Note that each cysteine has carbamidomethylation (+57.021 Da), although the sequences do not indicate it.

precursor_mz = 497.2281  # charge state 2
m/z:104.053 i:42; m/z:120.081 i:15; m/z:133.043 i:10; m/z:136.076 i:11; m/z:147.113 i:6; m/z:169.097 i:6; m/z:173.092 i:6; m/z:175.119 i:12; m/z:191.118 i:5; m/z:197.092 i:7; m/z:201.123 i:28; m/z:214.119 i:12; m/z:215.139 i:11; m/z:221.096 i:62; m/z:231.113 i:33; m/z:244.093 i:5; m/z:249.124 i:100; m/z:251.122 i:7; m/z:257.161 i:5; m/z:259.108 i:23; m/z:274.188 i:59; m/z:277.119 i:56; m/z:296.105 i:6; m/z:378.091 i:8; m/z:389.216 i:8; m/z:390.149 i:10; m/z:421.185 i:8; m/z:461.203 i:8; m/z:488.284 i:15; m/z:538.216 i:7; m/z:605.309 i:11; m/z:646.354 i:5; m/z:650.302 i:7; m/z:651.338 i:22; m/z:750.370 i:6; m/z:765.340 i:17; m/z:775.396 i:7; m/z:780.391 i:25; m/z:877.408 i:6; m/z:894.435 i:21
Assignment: DLCGCLQK, 0.90
Calculated mass: 992.4419 Da
Precursor mass error: -0.3 ppm
Backbone bonds with an ion: 3 of 7
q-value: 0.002
From protein: Nucleolar complex protein 2 homolog (Noc2l, Q9WV70)
Position in protein: 215-222
Neutral mass: 992.442 Da
Fragment matches:
y1 147.113
y5 605.309
y6 765.340
y2-H2O 257.161
a2 201.123
imm. C(cam) 133.043

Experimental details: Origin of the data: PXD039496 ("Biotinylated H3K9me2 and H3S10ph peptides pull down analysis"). Sample organism: Mus musculus. The sample: strain: EGFP-SSC cell line; material: spermatogonial stem cell lysate; treatment: H3K9me2 peptide bait; time: 48 h differentiation co-culture; extract: biotin-streptavidin peptide pull-down, on-bead digest. The sample was digested using trypsin. Spectra were acquired on Orbitrap Fusion Lumos. Fragments with a clear isotope pattern were recalculated as singly charged ions.